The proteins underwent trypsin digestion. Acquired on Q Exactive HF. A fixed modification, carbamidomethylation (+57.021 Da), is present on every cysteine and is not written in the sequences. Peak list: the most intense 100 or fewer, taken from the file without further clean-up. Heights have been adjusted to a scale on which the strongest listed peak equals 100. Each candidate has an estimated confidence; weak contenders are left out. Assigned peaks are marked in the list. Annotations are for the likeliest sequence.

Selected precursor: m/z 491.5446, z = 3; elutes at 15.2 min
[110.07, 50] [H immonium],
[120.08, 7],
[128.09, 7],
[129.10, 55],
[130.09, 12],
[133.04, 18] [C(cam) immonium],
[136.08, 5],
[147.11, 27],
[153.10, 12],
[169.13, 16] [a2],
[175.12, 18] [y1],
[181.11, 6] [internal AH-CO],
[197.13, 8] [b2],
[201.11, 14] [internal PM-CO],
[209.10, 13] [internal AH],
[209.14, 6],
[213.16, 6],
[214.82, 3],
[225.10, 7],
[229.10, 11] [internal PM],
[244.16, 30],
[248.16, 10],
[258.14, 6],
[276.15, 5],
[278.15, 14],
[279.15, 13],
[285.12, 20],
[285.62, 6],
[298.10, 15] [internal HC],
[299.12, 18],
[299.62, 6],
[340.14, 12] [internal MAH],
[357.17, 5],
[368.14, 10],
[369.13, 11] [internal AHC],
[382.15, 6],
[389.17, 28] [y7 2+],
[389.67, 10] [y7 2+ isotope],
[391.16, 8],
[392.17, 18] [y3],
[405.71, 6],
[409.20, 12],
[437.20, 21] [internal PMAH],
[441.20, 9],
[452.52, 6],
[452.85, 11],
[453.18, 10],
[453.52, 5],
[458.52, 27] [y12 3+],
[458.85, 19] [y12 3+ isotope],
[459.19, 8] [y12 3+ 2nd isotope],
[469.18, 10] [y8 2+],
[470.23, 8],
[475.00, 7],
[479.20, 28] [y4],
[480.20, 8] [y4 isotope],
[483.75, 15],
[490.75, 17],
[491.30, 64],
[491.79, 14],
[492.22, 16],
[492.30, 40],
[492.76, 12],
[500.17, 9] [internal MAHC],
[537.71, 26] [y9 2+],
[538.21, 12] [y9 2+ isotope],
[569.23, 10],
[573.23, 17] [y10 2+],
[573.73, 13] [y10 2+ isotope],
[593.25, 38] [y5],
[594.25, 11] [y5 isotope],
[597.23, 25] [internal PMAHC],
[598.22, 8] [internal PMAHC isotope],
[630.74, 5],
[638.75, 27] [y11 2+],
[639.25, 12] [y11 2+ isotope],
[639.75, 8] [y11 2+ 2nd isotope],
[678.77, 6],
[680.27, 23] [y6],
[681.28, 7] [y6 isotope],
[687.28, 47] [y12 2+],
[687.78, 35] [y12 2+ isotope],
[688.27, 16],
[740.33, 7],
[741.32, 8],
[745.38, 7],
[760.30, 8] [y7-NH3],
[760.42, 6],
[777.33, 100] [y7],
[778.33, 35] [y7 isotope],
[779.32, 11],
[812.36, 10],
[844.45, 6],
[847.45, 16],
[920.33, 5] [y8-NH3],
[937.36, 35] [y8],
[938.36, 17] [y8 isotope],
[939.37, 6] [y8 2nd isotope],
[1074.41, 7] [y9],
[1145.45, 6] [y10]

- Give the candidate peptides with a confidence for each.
  VPMAHCPSNSGCR
Estimated confidence: very strong
Also possible: none